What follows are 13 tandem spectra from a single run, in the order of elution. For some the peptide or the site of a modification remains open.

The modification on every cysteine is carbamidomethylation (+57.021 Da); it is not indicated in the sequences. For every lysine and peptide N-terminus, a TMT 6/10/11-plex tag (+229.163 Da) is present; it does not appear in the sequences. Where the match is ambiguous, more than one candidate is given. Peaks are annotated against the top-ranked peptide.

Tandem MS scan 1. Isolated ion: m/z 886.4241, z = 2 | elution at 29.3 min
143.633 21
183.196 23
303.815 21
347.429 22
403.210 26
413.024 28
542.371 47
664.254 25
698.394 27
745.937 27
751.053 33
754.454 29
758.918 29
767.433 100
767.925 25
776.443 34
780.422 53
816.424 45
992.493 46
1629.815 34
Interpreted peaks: {"403.210": "y3", "542.371": "b2", "754.454": "b4-H3PO4"}
Leading candidate: RRET(+79.97)PS(+79.97)PRPMR - very likely
Molecular formula: C64[13C]4H121N24[15N]O24P2S
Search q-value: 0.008
Precursor neutral mass: 1770.834 Da
Order not fixed by the main ion series: R1-R2, E3-R8, P9-R11

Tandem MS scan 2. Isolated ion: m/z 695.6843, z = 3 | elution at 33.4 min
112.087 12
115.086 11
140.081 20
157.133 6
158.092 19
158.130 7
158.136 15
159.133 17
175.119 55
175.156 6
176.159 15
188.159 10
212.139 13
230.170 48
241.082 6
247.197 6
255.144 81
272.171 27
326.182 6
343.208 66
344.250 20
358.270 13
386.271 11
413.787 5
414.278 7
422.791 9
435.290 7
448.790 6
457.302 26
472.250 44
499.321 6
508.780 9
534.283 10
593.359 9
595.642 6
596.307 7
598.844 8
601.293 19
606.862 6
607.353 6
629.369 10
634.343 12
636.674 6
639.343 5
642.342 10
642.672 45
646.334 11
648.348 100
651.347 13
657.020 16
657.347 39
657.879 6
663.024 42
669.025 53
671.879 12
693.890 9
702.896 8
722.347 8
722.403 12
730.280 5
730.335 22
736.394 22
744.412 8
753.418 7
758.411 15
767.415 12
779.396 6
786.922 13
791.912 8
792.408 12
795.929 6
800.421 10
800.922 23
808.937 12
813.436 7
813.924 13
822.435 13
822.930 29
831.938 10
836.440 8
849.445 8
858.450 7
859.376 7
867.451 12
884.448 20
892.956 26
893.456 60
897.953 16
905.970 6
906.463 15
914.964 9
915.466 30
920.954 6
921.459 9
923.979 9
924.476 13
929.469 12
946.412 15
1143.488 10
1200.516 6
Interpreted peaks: {"175.119": "y1", "272.171": "y2", "343.208": "y3", "472.250": "y4", "601.293": "y5", "730.335": "y6", "859.376": "y7", "946.412": "y8", "386.271": "b1", "422.791": "b3^2", "158.092": "y1-NH3", "255.144": "y2-NH3", "326.182": "y3-NH3", "1143.488": "y10-H3PO4", "413.787": "b3-H2O^2", "414.278": "b3-NH3^2", "457.302": "b4-H3PO4^2", "629.369": "b7-H3PO4^2", "693.890": "b8-H3PO4^2", "758.411": "b9-H3PO4^2", "822.930": "b10-H3PO4^2", "858.450": "b11-H3PO4^2", "663.024": "precursor-H3PO4^3", "112.087": "Imm-R-NH3", "230.170": "whole tag"}
Leading candidate: RKTS(+79.97)QSEEEEAPR - very likely or RKT(+79.97)SQSEEEEAPR - long shot
Positional isomers that this scan does not fully resolve.
Molecular formula: C77[13C]8H144N23[15N]2O33P
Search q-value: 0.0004
Precursor neutral mass: 2084.031 Da
Order not fixed by the main ion series: K2-T3, S4-Q5

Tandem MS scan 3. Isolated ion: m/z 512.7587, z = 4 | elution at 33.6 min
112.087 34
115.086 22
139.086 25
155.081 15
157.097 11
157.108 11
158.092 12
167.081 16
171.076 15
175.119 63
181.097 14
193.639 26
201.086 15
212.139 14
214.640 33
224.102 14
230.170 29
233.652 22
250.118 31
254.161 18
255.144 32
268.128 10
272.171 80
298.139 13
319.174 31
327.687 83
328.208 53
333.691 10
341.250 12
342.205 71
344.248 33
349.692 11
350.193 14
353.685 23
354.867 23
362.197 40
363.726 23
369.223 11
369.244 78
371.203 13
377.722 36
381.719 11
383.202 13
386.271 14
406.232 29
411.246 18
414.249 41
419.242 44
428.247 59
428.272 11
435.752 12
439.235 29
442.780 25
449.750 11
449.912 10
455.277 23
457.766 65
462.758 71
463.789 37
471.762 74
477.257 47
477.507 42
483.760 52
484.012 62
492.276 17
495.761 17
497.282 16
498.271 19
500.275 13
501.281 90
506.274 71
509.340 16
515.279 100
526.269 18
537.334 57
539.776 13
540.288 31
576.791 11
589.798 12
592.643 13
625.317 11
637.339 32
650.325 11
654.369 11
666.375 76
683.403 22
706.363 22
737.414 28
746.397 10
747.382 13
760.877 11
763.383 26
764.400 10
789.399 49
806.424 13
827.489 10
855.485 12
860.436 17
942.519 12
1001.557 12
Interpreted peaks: {"175.119": "y1", "272.171": "y2", "428.272": "y3", "214.640": "y3^2", "654.369": "y5", "327.687": "y5^2", "371.203": "y6^2", "386.271": "b1", "193.639": "b1^2", "683.403": "b4", "342.205": "b4^2", "377.722": "b5^2", "855.485": "b6", "428.247": "b6^2", "942.519": "b7", "471.762": "b7^2", "157.108": "y1-H2O", "158.092": "y1-NH3", "254.161": "y2-H2O", "255.144": "y2-NH3", "411.246": "y3-NH3", "540.288": "y4-NH3", "637.339": "y5-NH3", "319.174": "y5-NH3^2", "362.197": "y6-H2O^2", "233.652": "b2-NH3^2", "537.334": "b3-NH3", "666.375": "b4-NH3", "333.691": "b4-NH3^2", "737.414": "b5-NH3", "419.242": "b6-H2O^2", "462.758": "b7-H2O^2", "506.274": "b8-H3PO4^2", "827.489": "a6", "201.086": "int(AE)", "298.139": "int(PAE)", "383.202": "int(PER)", "112.087": "Imm-R-NH3", "230.170": "whole tag"}
Leading candidate: RPAEATSS(+79.97)PTSPERPR - toss-up or RPAEATSSPTS(+79.97)PERPR - long shot
Positional isomers that this scan does not fully resolve.
Precursor neutral mass: 2047.006 Da

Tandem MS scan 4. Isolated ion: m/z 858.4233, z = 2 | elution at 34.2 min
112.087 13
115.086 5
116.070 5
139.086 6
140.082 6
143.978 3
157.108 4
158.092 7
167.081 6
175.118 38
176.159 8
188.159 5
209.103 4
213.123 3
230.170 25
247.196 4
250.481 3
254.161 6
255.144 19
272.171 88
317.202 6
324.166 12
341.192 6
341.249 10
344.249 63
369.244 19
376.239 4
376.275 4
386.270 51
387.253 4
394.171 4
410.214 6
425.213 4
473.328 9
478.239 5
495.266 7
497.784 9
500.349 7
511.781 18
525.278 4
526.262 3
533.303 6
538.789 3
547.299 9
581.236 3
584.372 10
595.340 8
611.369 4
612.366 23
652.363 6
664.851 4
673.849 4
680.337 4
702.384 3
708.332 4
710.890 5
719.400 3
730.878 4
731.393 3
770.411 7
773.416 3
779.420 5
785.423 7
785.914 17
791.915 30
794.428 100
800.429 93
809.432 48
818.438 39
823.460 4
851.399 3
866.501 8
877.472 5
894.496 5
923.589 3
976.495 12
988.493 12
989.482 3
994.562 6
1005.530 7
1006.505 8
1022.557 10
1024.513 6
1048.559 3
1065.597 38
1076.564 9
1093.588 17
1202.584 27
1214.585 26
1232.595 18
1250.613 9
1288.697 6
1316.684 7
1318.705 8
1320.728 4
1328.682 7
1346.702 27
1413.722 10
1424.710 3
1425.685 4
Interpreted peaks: {"175.118": "y1", "272.171": "y2", "386.270": "b1", "612.366": "b3", "823.460": "b6", "894.496": "b7", "1022.557": "b8", "511.781": "b8^2", "1093.588": "b9", "547.299": "b9^2", "157.108": "y1-H2O", "158.092": "y1-NH3", "254.161": "y2-H2O", "255.144": "y2-NH3", "341.192": "y3-H3PO4", "525.278": "y5-H3PO4", "1006.505": "y11-H3PO4", "1232.595": "y13-H3PO4", "595.340": "b3-NH3", "652.363": "b4-NH3", "877.472": "b7-NH3", "1005.530": "b8-NH3", "1076.564": "b9-NH3", "538.789": "b9-NH3^2", "1346.702": "b12-H3PO4", "673.849": "b12-H3PO4^2", "584.372": "a3", "866.501": "a7", "994.562": "a8", "1065.597": "a9", "809.432": "precursor-H3PO4^2", "425.213": "int(PGAQA)", "112.087": "Imm-R-NH3", "230.170": "whole tag"}
Leading candidate: RPEGPGAQAPSS(+79.97)PR - near certain
Molecular formula: C66[13C]4H116N22[15N]O25P
Precursor neutral mass: 1714.832 Da
Order not fixed by the main ion series: P2-E3, G4-G6, P10-S12

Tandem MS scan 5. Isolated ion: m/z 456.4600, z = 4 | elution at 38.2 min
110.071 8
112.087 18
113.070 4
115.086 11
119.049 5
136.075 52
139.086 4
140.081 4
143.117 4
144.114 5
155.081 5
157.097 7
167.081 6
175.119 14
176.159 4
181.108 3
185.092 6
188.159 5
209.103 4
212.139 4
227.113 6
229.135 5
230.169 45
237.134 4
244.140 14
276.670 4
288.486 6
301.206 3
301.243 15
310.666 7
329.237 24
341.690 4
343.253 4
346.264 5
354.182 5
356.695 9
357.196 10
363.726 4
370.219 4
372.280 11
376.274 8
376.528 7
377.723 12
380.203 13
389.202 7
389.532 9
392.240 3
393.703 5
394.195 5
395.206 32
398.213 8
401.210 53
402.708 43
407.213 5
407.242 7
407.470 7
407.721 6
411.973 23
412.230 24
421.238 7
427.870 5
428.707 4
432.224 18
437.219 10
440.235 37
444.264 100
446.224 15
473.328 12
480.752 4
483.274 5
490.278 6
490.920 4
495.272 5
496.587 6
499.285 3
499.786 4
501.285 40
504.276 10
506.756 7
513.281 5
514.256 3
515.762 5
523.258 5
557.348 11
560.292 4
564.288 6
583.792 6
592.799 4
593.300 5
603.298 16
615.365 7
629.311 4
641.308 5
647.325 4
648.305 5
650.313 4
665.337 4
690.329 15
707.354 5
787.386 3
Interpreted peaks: {"175.119": "y1", "329.237": "b1", "444.264": "b2", "501.285": "b3", "377.723": "b5^2", "244.140": "y2-H3PO4", "229.135": "y4-H3PO4^2", "310.666": "y5-H3PO4^2", "707.354": "y6-H3PO4", "354.182": "y6-H3PO4^2", "402.708": "y7-H3PO4^2", "483.274": "b3-H2O", "412.230": "b6-H3PO4^2", "504.276": "b8-H3PO4^2", "301.243": "a1", "112.087": "Imm-R-NH3", "136.075": "Imm-Y", "230.169": "whole tag"}
Leading candidate: VDGPRS(+79.97)PSYGRS(+79.97)R - near certain
Molecular formula: C67[13C]4H118N23[15N]O28P2
Precursor neutral mass: 1821.811 Da
Order not fixed by the main ion series: P4-R5, S6-S12

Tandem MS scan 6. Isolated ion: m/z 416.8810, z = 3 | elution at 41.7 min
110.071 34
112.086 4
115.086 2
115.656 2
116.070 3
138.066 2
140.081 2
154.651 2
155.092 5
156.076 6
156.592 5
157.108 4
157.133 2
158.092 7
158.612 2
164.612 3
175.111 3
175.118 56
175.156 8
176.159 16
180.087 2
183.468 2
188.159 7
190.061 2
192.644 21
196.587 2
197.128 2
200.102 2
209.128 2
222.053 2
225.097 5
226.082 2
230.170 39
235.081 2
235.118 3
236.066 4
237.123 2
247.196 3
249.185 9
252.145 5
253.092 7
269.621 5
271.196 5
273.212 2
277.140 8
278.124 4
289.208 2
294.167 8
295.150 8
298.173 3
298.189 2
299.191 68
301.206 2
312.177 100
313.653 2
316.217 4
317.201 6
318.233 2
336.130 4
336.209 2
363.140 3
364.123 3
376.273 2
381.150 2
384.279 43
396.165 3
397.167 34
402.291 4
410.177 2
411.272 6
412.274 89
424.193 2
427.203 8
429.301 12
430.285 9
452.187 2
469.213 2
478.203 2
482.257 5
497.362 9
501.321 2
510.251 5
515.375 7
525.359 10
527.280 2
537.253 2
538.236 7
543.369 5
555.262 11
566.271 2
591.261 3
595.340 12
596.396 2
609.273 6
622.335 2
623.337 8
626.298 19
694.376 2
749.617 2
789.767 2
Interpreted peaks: {"175.118": "y1", "312.177": "y2", "156.592": "y2^2", "427.203": "y3", "555.262": "y4", "626.298": "y5", "313.653": "y5^2", "397.167": "b1", "510.251": "b2", "623.337": "b3", "694.376": "b4", "157.108": "y1-H2O", "158.092": "y1-NH3", "294.167": "y2-H2O", "295.150": "y2-NH3", "410.177": "y3-NH3", "537.253": "y4-H2O", "538.236": "y4-NH3", "269.621": "y4-NH3^2", "609.273": "y5-NH3", "412.274": "b2-H3PO4", "525.359": "b3-H3PO4", "596.396": "b4-H3PO4", "482.257": "a2", "595.340": "a3", "200.102": "int(AQ)", "225.097": "int(DH-CO)", "253.092": "int(DH)", "381.150": "int(QDH)", "452.187": "int(AQDH)", "110.071": "Imm-H", "112.086": "Imm-R-NH3", "230.170": "whole tag"}
Leading candidate: S(+79.97)LIAQDHR - near certain
Molecular formula: C47[13C]4H87N15[15N]O18P
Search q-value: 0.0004
Precursor neutral mass: 1247.621 Da
Order not fixed by the main ion series: none

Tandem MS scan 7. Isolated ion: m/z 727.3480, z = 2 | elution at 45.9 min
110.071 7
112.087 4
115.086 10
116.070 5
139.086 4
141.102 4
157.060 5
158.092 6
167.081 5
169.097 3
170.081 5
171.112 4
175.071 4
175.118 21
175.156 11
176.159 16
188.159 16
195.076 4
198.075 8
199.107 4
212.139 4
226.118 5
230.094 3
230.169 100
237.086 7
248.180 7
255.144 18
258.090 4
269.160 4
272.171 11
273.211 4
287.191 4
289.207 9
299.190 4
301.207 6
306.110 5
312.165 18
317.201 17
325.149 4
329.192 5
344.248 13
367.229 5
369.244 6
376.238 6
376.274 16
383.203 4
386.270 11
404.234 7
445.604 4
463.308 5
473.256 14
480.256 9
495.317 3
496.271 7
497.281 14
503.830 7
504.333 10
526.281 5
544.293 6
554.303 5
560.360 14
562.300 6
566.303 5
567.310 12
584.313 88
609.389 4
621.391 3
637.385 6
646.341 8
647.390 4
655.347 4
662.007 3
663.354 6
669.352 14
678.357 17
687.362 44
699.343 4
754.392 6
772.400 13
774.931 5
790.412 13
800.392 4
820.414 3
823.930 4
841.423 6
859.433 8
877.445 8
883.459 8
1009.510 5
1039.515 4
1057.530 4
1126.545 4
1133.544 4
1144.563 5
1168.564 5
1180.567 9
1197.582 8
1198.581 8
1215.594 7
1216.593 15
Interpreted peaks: {"175.118": "y1", "272.171": "y2", "329.192": "y3", "497.281": "y5", "584.313": "y6", "699.343": "y7", "883.459": "y9", "317.201": "b1", "404.234": "b2", "158.092": "y1-NH3", "255.144": "y2-NH3", "312.165": "y3-NH3", "383.203": "y4-NH3", "480.256": "y5-NH3", "566.303": "y6-H2O", "1039.515": "y11-H3PO4", "473.256": "b3-H3PO4", "544.293": "b4-H3PO4", "772.400": "b6-H3PO4", "859.433": "b7-H3PO4", "289.207": "a1", "376.238": "a2", "678.357": "precursor-H3PO4^2", "226.118": "int(PAG)", "112.087": "Imm-R-NH3", "230.169": "whole tag"}
Leading candidate: SSS(+79.97)ALDSPAGPR - near certain
Molecular formula: C54[13C]4H98N16[15N]O24P
Precursor neutral mass: 1452.681 Da
Order not fixed by the main ion series: A4-L5, P8-A9

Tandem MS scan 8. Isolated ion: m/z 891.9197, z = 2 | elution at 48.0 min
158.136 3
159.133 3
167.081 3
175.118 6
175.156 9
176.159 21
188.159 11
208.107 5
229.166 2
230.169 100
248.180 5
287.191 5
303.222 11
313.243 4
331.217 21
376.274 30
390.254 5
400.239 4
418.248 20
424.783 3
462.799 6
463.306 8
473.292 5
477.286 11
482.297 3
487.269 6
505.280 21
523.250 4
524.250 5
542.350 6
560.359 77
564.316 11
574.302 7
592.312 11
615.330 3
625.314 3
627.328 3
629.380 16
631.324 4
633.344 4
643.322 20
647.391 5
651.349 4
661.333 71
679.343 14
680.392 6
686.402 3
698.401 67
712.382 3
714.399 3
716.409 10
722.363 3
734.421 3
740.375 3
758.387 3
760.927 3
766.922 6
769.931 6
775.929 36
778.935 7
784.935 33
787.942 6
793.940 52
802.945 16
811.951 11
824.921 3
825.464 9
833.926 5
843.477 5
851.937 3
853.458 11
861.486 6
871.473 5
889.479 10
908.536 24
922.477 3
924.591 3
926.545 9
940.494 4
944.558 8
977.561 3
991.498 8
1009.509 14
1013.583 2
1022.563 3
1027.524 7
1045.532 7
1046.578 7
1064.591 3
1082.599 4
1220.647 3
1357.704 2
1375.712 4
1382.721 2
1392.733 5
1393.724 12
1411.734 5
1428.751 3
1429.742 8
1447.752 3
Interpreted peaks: {"376.274": "y1", "463.306": "y2", "560.359": "y3", "331.217": "b1", "418.248": "b2", "505.280": "b3", "592.312": "b4", "542.350": "y3-H2O", "629.380": "y4-H3PO4", "716.409": "y5-H3PO4", "926.545": "y7-H3PO4", "400.239": "b2-H2O", "487.269": "b3-H2O", "574.302": "b4-H2O", "661.333": "b5-H3PO4", "758.387": "b6-H3PO4", "871.473": "b7-H3PO4", "303.222": "a1", "390.254": "a2", "477.286": "a3", "564.316": "a4", "230.169": "whole tag"}
Leading candidate: TSSSS(+79.97)PLSS(+79.97)PSK - toss-up or TSSSS(+79.97)PLS(+79.97)SPSK - long shot
Positional isomers that this scan does not fully resolve.
Precursor neutral mass: 1781.825 Da

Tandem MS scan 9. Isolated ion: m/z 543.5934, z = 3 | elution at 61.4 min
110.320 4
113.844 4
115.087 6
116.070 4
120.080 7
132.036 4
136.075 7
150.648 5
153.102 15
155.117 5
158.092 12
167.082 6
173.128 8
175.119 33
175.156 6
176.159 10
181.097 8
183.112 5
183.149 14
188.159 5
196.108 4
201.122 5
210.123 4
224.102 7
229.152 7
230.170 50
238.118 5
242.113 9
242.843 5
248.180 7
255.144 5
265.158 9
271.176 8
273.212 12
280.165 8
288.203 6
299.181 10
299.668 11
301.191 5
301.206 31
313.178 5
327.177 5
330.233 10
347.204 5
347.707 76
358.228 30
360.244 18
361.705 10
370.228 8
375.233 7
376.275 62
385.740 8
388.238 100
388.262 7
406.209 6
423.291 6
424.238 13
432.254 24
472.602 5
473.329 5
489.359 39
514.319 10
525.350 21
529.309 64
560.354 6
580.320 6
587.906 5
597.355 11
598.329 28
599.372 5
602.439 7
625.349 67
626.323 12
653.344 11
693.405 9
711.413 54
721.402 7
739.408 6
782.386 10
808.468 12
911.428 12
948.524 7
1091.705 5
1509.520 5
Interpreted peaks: {"175.119": "y1", "288.203": "y2", "375.233": "y3", "432.254": "y4", "529.309": "y5", "265.158": "y5^2", "301.206": "b1", "388.238": "b2", "158.092": "y1-NH3", "271.176": "y2-NH3", "598.329": "y6-H3PO4", "299.668": "y6-H3PO4^2", "711.413": "y7-H3PO4", "808.468": "y8-H3PO4", "370.228": "b2-H2O", "625.349": "b5-H3PO4", "273.212": "a1", "360.244": "a2", "173.128": "int(SL-CO)", "183.112": "int(SL-H2O)", "201.122": "int(SL)", "224.102": "int(SPG-H2O)", "242.113": "int(SPG)", "230.170": "whole tag"}
Leading candidate: ASPGT(+79.97)PLS(+79.97)PGSLR - near certain
Molecular formula: C61[13C]4H112N17[15N]O26P2
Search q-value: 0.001
Precursor neutral mass: 1627.758 Da
Order not fixed by the main ion series: P3-S8

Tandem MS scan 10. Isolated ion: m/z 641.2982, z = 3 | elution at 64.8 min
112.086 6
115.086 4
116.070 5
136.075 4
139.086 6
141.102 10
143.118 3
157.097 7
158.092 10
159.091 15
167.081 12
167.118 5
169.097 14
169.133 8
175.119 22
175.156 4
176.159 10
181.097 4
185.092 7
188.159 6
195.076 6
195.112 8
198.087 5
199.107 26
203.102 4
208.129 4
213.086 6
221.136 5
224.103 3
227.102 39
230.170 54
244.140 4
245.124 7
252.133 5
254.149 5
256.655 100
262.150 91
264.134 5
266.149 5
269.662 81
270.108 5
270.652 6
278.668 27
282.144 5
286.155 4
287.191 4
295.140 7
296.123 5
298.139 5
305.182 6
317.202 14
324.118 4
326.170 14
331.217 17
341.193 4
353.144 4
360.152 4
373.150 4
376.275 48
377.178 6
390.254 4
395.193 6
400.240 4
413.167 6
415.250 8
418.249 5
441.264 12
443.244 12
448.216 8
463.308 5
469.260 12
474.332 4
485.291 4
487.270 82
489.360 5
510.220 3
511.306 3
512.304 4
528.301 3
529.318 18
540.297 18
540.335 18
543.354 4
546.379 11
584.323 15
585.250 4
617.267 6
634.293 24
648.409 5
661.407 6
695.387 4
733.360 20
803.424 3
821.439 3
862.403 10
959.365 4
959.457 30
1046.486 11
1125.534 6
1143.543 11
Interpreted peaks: {"175.119": "y1", "262.150": "y2", "377.178": "y3", "448.216": "y4", "634.293": "y5", "733.360": "y6", "862.403": "y7", "959.457": "y8", "1046.486": "y9", "1143.543": "y10", "317.202": "b1", "418.249": "b2", "585.250": "b3", "158.092": "y1-NH3", "244.140": "y2-H2O", "245.124": "y2-NH3", "360.152": "y3-NH3", "617.267": "y5-NH3", "1125.534": "y10-H2O", "400.240": "b2-H2O", "487.270": "b3-H3PO4", "584.323": "b4-H3PO4", "390.254": "a2", "264.134": "int(PPS-H2O)", "282.144": "int(PPS)", "326.170": "int(PEV)", "373.150": "int(WAD)", "112.086": "Imm-R-NH3", "159.091": "Imm-W", "230.170": "whole tag"}
Leading candidate: STS(+79.97)PPPSPEVWADSR - near certain
Molecular formula: C78[13C]4H126N20[15N]O30P
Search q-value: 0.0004
Precursor neutral mass: 1920.873 Da
Order not fixed by the main ion series: none

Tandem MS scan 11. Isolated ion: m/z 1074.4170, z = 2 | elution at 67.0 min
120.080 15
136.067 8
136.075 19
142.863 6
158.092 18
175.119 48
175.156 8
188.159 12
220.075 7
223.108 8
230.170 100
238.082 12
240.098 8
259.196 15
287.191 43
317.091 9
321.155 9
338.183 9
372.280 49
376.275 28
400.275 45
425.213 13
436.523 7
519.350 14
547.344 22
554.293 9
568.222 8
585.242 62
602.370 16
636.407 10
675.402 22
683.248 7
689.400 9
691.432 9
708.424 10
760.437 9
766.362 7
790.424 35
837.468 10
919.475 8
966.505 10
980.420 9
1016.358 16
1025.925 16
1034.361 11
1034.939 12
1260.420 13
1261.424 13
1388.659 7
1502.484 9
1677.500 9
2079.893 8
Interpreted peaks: {"175.119": "y1", "338.183": "y2", "425.213": "y3", "585.242": "y4", "287.191": "b1", "400.275": "b2", "547.344": "b3", "675.402": "b4", "790.424": "b5", "919.475": "b6", "158.092": "y1-NH3", "321.155": "y2-NH3", "568.222": "y4-NH3", "683.248": "y5-NH3", "1016.358": "y8-H3PO4", "1260.420": "y10-H3PO4", "259.196": "a1", "372.280": "a2", "519.350": "a3", "120.080": "Imm-F", "136.075": "Imm-Y", "230.170": "whole tag", "1261.424": "y10-H3PO4 13C"}
Leading candidate: GLFQDEDS(+79.97)CSDCSYR - very likely or GLFQDEDSCS(+79.97)DCSYR - long shot
Positional isomers that this scan does not fully resolve.
Molecular formula: C81[13C]4H128N22[15N]O36PS2
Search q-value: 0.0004
Precursor neutral mass: 2146.819 Da
Order not fixed by the main ion series: D7-D11

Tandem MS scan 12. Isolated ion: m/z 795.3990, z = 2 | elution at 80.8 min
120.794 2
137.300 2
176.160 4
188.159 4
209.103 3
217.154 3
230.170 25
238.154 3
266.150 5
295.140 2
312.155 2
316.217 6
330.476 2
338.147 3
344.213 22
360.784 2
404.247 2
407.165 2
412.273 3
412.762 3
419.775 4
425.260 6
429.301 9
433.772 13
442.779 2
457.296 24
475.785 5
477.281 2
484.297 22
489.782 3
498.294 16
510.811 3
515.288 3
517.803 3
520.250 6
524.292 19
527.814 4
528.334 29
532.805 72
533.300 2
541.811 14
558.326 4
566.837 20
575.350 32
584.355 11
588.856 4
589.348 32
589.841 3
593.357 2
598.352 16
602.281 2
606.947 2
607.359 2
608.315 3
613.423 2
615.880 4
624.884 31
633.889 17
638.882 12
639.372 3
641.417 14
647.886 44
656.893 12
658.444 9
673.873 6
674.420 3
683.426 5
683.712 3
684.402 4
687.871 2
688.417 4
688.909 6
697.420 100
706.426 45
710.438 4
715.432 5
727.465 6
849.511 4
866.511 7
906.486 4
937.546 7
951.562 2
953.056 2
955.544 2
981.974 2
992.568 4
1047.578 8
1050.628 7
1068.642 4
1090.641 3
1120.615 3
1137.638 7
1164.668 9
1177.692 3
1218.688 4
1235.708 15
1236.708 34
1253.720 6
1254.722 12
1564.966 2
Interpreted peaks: {"217.154": "y2", "344.213": "b1", "457.296": "b2", "528.334": "b3", "641.417": "b4", "684.402": "y6-H3PO4", "710.438": "b5-H3PO4", "433.772": "b6-H3PO4^2", "498.294": "b7-H3PO4^2", "687.871": "b10-H3PO4^2", "316.217": "a1", "429.301": "a2", "613.423": "a4", "230.170": "whole tag"}
Leading candidate: NLALS(+79.97)RES(+79.97)LVV - very likely
Molecular formula: C60[13C]4H115N16[15N]O25P2
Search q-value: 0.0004
Precursor neutral mass: 1588.783 Da
Order not fixed by the main ion series: S5-L9

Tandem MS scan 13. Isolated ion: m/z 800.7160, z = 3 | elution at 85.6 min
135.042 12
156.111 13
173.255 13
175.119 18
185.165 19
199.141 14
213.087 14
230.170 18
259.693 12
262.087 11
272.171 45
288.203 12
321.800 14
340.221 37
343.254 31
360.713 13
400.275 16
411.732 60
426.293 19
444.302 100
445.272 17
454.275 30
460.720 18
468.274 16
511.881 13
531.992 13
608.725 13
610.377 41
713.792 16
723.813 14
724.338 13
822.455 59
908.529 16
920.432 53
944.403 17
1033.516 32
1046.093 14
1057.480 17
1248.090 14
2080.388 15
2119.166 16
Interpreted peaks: {"175.119": "y1", "272.171": "y2", "343.254": "b1", "444.302": "b2", "920.432": "b6", "1033.516": "b7", "944.403": "y9-H3PO4", "1057.480": "y10-H3PO4", "426.293": "b2-H2O", "610.377": "b4-H3PO4", "822.455": "b6-H3PO4", "213.087": "int(PD)", "230.170": "whole tag"}
Leading candidate: LTPS(+79.97)PDIIVLSDNEASS(+79.97)PR - likely or LTPS(+79.97)PDIIVLS(+79.97)DNEASSPR - long shot or LTPS(+79.97)PDIIVLSDNEAS(+79.97)SPR - long shot
Positional isomers that this scan does not fully resolve.
Precursor neutral mass: 2399.126 Da

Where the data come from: Source organism: Homo sapiens. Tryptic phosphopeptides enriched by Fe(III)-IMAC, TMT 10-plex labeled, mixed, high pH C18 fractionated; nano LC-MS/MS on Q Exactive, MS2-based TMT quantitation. Sample details: material: biliary tract cancer cells; strain: KKU-055; time: 30 min; extract: Fe(III)-IMAC phosphopeptide enrichment. The digestion used trypsin. The instrument used was Q Exactive.